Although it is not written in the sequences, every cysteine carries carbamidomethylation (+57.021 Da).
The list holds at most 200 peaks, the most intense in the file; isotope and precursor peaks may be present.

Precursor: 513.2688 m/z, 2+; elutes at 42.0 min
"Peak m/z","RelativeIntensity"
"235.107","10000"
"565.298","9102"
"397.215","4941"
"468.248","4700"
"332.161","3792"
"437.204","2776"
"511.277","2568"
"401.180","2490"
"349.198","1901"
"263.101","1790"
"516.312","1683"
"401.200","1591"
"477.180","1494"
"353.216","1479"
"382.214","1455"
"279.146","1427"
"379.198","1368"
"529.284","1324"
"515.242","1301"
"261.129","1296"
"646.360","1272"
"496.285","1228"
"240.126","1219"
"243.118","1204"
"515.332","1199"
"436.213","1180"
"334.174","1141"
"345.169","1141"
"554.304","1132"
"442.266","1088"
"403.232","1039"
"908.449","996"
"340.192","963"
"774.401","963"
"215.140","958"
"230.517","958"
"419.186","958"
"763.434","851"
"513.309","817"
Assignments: y3 +YSK 397.215, y4 +A 468.248, y5 +P 565.298, y7 +VV 763.434, y7^2 382.214, b2 +DF 263.101, y3-18 379.198, y6-18 646.360, a2 235.107, a3 334.174, internal PAY 332.161
Peptide matches: {"DFVVPAYSK": "high"}
Calculated monoisotopic mass: 1024.5229 Da
Precursor mass error: +0.1 ppm
Matched intensity: 51%
Residues whose order the peaks leave open: D1-F2, Y7-K9

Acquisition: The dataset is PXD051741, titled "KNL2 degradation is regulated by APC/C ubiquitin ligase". Source organism: Arabidopsis thaliana. Sample details: extract: IgG bead affinity purification, in-gel tryptic digest. The digest was prepared with trypsin. Which instrument? maXis.